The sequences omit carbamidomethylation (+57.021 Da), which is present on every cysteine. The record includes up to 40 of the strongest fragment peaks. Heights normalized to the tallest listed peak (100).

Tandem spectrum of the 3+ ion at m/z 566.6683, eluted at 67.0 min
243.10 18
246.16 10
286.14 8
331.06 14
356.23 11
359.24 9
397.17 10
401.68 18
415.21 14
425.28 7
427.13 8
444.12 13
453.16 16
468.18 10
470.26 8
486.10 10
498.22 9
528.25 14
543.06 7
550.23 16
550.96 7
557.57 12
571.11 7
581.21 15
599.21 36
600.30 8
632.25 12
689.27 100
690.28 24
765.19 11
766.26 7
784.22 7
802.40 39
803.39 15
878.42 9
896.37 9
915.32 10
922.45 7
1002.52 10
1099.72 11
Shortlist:
1. TALELAPSLLGCLLVK, high
Calculated monoisotopic mass: 1696.9797 Da
Mass error: +2.0 ppm
Intensity explained: 68%
Cleavages seen: 11 of 15
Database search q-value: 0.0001
Organism: Bacillus subtilis
Residues the ladder does not order: T1-L3, C12-L13, V15-K16
Assignments: y2 at 246.16, b3 at 286.14, y3 at 359.24, b4-H2O at 397.17, y7 2+ at 401.68, b4 at 415.21, b5 at 528.25, y10 2+ at 550.23, b6-H2O at 581.21, b6 at 599.21, b6 isotope at 600.30, y5 at 632.25, y6 at 689.27, y6 isotope at 690.28, y7 at 802.40, y7 isotope at 803.39, b9-H2O at 878.42, b9 at 896.37, y8 at 915.32, y9 at 1002.52, y10 at 1099.72

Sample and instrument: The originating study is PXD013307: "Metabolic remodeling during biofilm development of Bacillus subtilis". This sample is of Bacillus subtilis subsp. subtilis NCIB 3610 = ATCC 6051 = DSM 10 origin. Experimental condition: strain: NCIB 3610; material: pellicle biofilm cells; time: 28 h. Digested with trypsin. Fragmentation was done with HCD. Low-resolution MS/MS; allow 0.5 m/z on fragment masses.